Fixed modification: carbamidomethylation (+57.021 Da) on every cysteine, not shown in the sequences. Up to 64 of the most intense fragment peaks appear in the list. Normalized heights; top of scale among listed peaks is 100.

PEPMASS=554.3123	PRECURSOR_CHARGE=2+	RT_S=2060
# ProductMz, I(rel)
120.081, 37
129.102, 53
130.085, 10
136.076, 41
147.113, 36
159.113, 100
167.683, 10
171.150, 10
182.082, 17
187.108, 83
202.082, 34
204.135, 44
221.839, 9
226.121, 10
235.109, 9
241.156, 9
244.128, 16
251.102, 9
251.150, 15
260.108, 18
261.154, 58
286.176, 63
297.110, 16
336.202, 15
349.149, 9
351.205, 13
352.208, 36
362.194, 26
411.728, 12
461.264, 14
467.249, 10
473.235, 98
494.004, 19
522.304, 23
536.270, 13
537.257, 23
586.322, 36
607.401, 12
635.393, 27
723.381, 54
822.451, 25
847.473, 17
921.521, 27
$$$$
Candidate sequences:
1) SVVVHLPDNK	confident, 99%
Modified residues: none
Elemental formula: C49H82N14O15
Calculated monoisotopic mass: 1106.6084 Da
Precursor mass error: +1.5 ppm
Bonds covered: 7 of 9
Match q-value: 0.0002
Species: Aspergillus oryzae
Residues the ladder does not order: S1-V2, P7-D8
Peak assignments: 129.102: y1-H2O, 130.085: y1-NH3, 147.113: y1, 159.113: a2, 187.108: b2, 244.128: y2-NH3, 251.150: internal HL, 261.154: y2, 286.176: b3, 336.202: internal VVH, 362.194: y6²⁺, 411.728: y7²⁺, 461.264: y8²⁺, 473.235: y4, 522.304: b5, 586.322: y5, 635.393: b6, 723.381: y6, 822.451: y7, 847.473: b8, 921.521: y8

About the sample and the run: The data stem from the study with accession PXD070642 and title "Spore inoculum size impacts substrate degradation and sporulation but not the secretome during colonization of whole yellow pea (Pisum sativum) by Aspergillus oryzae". Species listed for the study: Lathyrus oleraceus and Aspergillus oryzae RIB40. Recorded for this sample: material: aqueous extract of colonized pea; time: 7 days; medium: whole yellow pea (solid-state fermentation). The sample was digested using trypsin. Instrument of acquisition: Orbitrap Exploris 480.